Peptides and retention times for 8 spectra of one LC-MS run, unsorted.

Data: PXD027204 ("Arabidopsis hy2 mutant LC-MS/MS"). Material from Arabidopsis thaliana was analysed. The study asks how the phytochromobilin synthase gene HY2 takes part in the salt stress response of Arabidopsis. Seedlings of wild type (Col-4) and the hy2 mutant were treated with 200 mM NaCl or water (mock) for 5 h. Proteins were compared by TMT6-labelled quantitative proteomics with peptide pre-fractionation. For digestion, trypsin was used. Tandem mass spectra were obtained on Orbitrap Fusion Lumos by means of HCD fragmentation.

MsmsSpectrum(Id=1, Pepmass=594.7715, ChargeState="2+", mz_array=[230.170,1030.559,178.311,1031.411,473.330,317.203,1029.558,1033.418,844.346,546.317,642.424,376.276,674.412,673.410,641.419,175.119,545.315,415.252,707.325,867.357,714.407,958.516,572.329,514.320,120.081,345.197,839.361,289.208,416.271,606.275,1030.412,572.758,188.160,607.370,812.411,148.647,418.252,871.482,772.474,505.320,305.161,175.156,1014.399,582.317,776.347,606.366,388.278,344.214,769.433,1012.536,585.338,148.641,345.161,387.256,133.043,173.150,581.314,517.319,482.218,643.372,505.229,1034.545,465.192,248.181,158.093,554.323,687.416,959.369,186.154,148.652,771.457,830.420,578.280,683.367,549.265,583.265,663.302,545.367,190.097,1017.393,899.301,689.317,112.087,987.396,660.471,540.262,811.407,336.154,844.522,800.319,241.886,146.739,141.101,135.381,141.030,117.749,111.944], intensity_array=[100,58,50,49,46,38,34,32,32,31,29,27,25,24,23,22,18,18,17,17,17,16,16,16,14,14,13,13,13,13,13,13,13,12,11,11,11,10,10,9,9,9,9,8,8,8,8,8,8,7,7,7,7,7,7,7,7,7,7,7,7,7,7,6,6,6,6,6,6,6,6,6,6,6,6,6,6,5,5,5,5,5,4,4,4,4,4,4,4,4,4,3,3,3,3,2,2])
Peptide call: (tmt)-DC(cam)TTC(cam)FR
Estimated confidence: 0.99
What each peak is:
- 112.087: immonium R-NH3
- 120.081: immonium F
- 133.043: immonium C(cam)
- 158.093: y(1)-NH3
- 175.119: y(1)
- 230.170: tag ion
- 305.161: y(2)-NH3
- 317.203: a(1)
- 345.197: b(1)
- 465.192: y(3)-NH3
- 482.218: y(3)
- 505.229: b(2)
- 578.280: a(3)
- 583.265: y(4)
- 606.275: b(3)
- 689.317: b(4)-H2O
- 707.325: b(4)
- 839.361: a(5)
- 844.346: y(6)
- 867.357: b(5)
Retention time: 22.8 min

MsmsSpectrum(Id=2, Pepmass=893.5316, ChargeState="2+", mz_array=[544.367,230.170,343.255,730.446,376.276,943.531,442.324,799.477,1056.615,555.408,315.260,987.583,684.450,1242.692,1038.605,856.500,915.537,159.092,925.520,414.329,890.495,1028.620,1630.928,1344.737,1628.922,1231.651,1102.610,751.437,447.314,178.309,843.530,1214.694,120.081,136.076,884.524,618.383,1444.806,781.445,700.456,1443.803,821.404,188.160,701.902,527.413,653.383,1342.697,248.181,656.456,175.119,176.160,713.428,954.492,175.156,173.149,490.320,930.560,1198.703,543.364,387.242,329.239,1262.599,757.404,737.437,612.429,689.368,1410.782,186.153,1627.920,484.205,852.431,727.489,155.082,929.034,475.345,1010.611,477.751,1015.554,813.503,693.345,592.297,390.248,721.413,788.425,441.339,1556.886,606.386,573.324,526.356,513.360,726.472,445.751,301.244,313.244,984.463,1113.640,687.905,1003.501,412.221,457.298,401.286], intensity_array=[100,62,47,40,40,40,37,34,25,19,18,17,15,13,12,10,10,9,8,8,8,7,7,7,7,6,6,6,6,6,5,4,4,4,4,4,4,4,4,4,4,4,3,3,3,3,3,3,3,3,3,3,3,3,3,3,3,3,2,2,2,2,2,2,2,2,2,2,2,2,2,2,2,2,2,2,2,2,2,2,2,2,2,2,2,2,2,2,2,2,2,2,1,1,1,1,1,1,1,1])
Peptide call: (tmt)-LVLEDGSIWPAK(tmt)
Estimated confidence: 0.99
What each peak is:
- 159.092: immonium W
- 230.170: tag ion
- 315.260: a(1)
- 343.255: b(1)
- 376.276: y(1)
- 414.329: a(2)
- 442.324: b(2)
- 447.314: y(2)
- 526.356: y(3)-H2O
- 527.413: a(3)
- 544.367: y(3)
- 555.408: b(3)
- 656.456: a(4)
- 684.450: b(4)
- 730.446: y(4)
- 799.477: b(5)
- 843.530: y(5)
- 856.500: b(6)
- 884.524: parent-H2O^2+
- 915.537: a(7)
- 925.520: b(7)-H2O
- 930.560: y(6)
- 943.531: b(7)
- 987.583: y(7)
- 1028.620: a(8)
- 1038.605: b(8)-H2O
- 1056.615: b(8)
- 1102.610: y(8)
- 1214.694: a(9)
- 1231.651: y(9)
- 1242.692: b(9)
- 1344.737: y(10)
- 1410.782: b(11)
- 1443.803: y(11)
- 1444.806: y(11) M+1
Retention time: 93.5 min

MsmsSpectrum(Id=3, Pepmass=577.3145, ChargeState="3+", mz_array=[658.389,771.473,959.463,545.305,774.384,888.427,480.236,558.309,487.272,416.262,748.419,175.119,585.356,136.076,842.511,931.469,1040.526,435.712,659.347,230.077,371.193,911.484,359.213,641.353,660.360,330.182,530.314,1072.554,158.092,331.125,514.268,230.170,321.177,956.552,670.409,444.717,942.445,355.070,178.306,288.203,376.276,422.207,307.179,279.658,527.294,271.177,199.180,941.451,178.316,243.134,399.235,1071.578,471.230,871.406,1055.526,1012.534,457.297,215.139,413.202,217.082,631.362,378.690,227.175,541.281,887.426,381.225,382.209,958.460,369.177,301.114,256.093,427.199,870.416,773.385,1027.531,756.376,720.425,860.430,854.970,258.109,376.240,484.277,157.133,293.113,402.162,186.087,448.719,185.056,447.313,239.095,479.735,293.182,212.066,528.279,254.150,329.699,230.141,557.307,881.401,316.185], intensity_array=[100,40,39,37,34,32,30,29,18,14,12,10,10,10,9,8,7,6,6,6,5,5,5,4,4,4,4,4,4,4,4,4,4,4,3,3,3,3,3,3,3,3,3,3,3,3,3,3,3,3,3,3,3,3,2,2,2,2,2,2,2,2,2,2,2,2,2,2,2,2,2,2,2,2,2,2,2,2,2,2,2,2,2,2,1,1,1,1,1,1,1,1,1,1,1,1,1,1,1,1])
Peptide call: (tmt)-EQATDNAILEQIR
Estimated confidence: 0.99
What each peak is:
- 158.092: y(1)-NH3
- 175.119: y(1)
- 186.087: int(NA)
- 199.180: int(IL-CO)
- 215.139: int(LE-CO)
- 217.082: int(TD)
- 227.175: int(IL)
- 230.077: int(DN)
- 230.170: tag ion
- 243.134: int(LE)
- 258.109: int(EQ)
- 271.177: y(2)-NH3
- 288.203: y(2)
- 301.114: int(DNA)
- 329.699: y(5)^2+
- 331.125: int(TDN)
- 359.213: b(1)
- 371.193: int(LEQ)
- 399.235: y(3)-NH3
- 402.162: int(ATDN)
- 416.262: y(3)
- 484.277: int(ILEQ)
- 487.272: b(2)
- 527.294: y(4)-H2O
- 528.279: y(4)-NH3
- 530.314: a(3)
- 541.281: b(3)-NH3
- 545.305: y(4)
- 558.309: b(3)
- 641.353: b(4)-H2O
- 658.389: y(5)
- 756.376: b(5)-H2O
- 771.473: y(6)
- 774.384: b(5)
- 842.511: y(7)
- 860.430: a(6)
- 870.416: b(6)-H2O
- 871.406: b(6)-NH3
- 888.427: b(6)
- 931.469: a(7)
- 941.451: b(7)-H2O
- 942.445: b(7)-NH3
- 956.552: y(8)
- 959.463: b(7)
- 1055.526: b(8)-NH3
- 1071.578: y(9)
- 1072.554: b(8)
Retention time: 68.6 min

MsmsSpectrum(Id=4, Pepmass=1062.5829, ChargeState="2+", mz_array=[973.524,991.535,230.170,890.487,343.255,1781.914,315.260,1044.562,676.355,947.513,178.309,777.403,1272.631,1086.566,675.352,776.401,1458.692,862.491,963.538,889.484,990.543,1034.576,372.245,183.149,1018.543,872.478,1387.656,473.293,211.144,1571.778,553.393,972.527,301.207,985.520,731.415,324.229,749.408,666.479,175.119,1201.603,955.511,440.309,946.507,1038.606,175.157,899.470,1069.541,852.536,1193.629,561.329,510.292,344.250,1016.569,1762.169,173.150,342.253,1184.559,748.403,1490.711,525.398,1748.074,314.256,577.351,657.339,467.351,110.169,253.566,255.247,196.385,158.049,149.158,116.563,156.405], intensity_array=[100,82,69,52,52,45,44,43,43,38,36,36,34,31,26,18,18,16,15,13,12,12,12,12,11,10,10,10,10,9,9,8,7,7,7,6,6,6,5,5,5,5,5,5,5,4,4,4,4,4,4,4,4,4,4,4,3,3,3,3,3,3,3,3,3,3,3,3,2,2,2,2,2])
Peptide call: (tmt)-IPIIADADTGGGNALNVQR
Estimated confidence: 0.99
What each peak is:
- 175.119: y(1)
- 230.170: tag ion
- 315.260: a(1)
- 324.229: int(PII)
- 343.255: b(1)
- 440.309: b(2)
- 510.292: int(PIIAD)
- 525.398: a(3)
- 553.393: b(3)
- 666.479: b(4)
- 852.536: b(6)
- 985.520: y(10)
- 1038.606: b(8)
- 1069.541: y(11)-NH3
- 1086.566: y(11)
- 1184.559: y(12)-NH3
- 1201.603: y(12)
- 1272.631: y(13)
- 1387.656: y(14)
- 1458.692: y(15)
- 1571.778: y(16)
- 1781.914: y(18)
Retention time: 83.1 min

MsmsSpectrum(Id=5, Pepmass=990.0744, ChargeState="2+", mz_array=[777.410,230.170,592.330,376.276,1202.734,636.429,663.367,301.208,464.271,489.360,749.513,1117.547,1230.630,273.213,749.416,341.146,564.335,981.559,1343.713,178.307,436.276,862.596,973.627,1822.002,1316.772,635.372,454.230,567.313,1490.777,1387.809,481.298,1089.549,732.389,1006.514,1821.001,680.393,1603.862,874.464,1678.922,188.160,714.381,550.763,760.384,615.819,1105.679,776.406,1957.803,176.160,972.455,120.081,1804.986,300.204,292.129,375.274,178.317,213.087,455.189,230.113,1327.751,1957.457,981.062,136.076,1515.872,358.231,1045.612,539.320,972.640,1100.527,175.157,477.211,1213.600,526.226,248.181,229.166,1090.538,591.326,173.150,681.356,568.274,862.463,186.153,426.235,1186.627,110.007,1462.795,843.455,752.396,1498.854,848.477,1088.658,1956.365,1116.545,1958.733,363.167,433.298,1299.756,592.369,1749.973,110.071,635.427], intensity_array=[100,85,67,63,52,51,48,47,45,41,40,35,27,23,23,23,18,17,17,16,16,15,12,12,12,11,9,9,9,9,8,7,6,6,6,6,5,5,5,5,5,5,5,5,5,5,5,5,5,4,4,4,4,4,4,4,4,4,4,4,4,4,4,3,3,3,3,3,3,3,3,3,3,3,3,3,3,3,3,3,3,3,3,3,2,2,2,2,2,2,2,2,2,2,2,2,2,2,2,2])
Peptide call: (tmt)-AYQANPDQILFLK(tmt)
Estimated confidence: 0.99
What each peak is:
- 120.081: immonium F
- 136.076: immonium Y
- 213.087: int(PD)
- 230.170: tag ion
- 273.213: a(1)
- 292.129: int(YQ)
- 301.208: b(1)
- 341.146: int(PDQ)
- 363.167: int(YQA)
- 376.276: y(1)
- 436.276: a(2)
- 454.230: int(PDQI)
- 455.189: int(NPDQ)
- 464.271: b(2)
- 477.211: int(YQAN)
- 489.360: y(2)
- 564.335: a(3)
- 567.313: int(PDQIL)
- 592.330: b(3)
- 635.372: a(4)
- 636.429: y(3)
- 663.367: b(4)
- 714.381: int(PDQILF)
- 749.416: a(5)
- 749.513: y(4)
- 760.384: b(5)-NH3
- 777.410: b(5)
- 862.596: y(5)
- 874.464: b(6)
- 972.455: b(7)-NH3
- 973.627: y(6)-NH3
- 981.062: parent-H2O^2+
- 981.559: parent-NH3^2+
- 1088.658: y(7)-NH3
- 1089.549: a(8)
- 1100.527: b(8)-NH3
- 1105.679: y(7)
- 1117.547: b(8)
- 1202.734: y(8)
- 1213.600: b(9)-NH3
- 1230.630: b(9)
- 1299.756: y(9)-NH3
- 1316.772: y(9)
- 1343.713: b(10)
- 1387.809: y(10)
- 1462.795: a(11)
- 1490.777: b(11)
- 1498.854: y(11)-NH3
- 1515.872: y(11)
- 1603.862: b(12)
- 1678.922: y(12)
Retention time: 92.9 min

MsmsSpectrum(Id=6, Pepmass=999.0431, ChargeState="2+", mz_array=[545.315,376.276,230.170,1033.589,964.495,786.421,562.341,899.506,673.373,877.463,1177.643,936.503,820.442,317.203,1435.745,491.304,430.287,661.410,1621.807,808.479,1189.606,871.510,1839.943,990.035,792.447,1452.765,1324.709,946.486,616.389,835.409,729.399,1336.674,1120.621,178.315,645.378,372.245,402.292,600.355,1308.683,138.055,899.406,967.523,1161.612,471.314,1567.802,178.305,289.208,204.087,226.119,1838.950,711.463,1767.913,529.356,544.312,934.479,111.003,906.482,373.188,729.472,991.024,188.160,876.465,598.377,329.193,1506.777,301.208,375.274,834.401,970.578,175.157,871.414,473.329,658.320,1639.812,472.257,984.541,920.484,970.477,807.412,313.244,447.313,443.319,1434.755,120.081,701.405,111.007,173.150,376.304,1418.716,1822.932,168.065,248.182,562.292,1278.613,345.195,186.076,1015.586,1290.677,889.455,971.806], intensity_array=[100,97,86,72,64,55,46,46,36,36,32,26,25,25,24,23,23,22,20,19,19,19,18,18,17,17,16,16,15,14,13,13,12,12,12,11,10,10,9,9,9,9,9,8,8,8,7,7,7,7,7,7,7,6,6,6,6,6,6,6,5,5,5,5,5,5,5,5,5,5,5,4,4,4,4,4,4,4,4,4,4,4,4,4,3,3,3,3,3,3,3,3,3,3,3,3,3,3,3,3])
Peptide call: (tmt)-SLDQFGSPQFVADK(tmt)
Estimated confidence: 0.99
What each peak is:
- 120.081: immonium F
- 226.119: int(PQ)
- 230.170: tag ion
- 289.208: a(1)
- 317.203: b(1)
- 373.188: int(PQF)
- 376.276: y(1)
- 402.292: a(2)
- 430.287: b(2)
- 472.257: int(PQFV)
- 491.304: y(2)
- 545.315: b(3)
- 562.341: y(3)
- 645.378: a(4)
- 658.320: int(PQFVAD)
- 661.410: y(4)
- 673.373: b(4)
- 792.447: a(5)
- 808.479: y(5)
- 820.442: b(5)
- 877.463: b(6)
- 936.503: a(7)
- 946.486: b(7)-H2O
- 964.495: b(7)
- 990.035: parent-H2O^2+
- 1015.586: y(7)-H2O
- 1033.589: y(7)
- 1120.621: y(8)
- 1161.612: a(9)
- 1177.643: y(9)
- 1189.606: b(9)
- 1308.683: a(10)
- 1324.709: y(10)
- 1336.674: b(10)
- 1418.716: b(11)-NH3
- 1434.755: y(11)-H2O
- 1435.745: b(11)
- 1452.765: y(11)
- 1506.777: b(12)
- 1567.802: y(12)
- 1621.807: b(13)
Retention time: 81.6 min

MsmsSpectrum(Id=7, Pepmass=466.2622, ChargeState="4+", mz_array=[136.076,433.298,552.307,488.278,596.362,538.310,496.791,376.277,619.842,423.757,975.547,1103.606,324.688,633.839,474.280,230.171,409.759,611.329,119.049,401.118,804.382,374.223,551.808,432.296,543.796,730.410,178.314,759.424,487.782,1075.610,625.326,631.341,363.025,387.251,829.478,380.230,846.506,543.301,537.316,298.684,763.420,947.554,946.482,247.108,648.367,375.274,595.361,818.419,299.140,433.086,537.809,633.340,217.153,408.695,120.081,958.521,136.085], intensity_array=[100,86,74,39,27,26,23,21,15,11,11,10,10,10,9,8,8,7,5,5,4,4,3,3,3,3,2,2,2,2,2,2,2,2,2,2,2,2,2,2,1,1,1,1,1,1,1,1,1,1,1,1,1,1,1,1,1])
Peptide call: (tmt)-FRDVVEQYYGK(tmt)
Estimated confidence: 0.99
What each peak is:
- 120.081: immonium F
- 136.076: immonium Y
- 217.153: y(2)^2+
- 230.171: tag ion
- 298.684: y(3)^2+
- 324.688: b(3)^2+
- 374.223: b(4)^2+
- 376.277: y(1)
- 423.757: b(5)^2+
- 433.298: y(2)
- 488.278: b(6)^2+
- 543.301: b(7)-H2O^2+
- 543.796: b(7)-NH3^2+
- 552.307: b(7)^2+
- 596.362: y(3)
- 625.326: b(8)-NH3^2+
- 631.341: b(3)-NH3
- 633.839: b(8)^2+
- 648.367: b(3)
- 730.410: b(4)-NH3
- 759.424: y(4)
- 829.478: b(5)-NH3
- 846.506: b(5)
- 947.554: a(6)
- 958.521: b(6)-NH3
- 975.547: b(6)
- 1075.610: a(7)
- 1103.606: b(7)
Retention time: 75.7 min

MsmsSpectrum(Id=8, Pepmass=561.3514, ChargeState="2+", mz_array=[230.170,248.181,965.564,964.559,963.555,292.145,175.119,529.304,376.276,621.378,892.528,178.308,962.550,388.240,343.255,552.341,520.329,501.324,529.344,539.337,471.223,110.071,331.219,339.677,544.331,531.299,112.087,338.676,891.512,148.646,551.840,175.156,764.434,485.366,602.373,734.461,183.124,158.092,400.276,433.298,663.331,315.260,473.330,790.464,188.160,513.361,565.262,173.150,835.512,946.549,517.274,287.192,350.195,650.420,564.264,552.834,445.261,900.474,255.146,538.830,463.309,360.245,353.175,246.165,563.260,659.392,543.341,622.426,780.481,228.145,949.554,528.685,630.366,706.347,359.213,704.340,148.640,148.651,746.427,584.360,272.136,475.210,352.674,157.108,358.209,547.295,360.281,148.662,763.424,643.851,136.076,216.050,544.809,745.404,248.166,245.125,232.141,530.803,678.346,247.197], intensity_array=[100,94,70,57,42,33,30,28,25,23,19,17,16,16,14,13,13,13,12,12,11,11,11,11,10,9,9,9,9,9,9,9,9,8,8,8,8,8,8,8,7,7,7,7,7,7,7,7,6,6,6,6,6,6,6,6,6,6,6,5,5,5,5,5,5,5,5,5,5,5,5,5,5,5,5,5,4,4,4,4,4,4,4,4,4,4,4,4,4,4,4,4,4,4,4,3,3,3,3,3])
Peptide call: (tmt)-GTITGSK(tmt)
Estimated confidence: 0.99
What each peak is:
- 230.170: tag ion
- 287.192: b(1)
- 360.245: a(2)
- 376.276: y(1)
- 388.240: b(2)
- 463.309: y(2)
- 473.330: a(3)
- 501.324: b(3)
- 520.329: y(3)
- 552.341: parent-H2O^2+
- 552.834: parent-NH3^2+
- 584.360: b(4)-H2O
- 602.373: b(4)
- 621.378: y(4)
- 659.392: b(5)
- 734.461: y(5)
- 746.427: b(6)
- 835.512: y(6)
Retention time: 23.2 min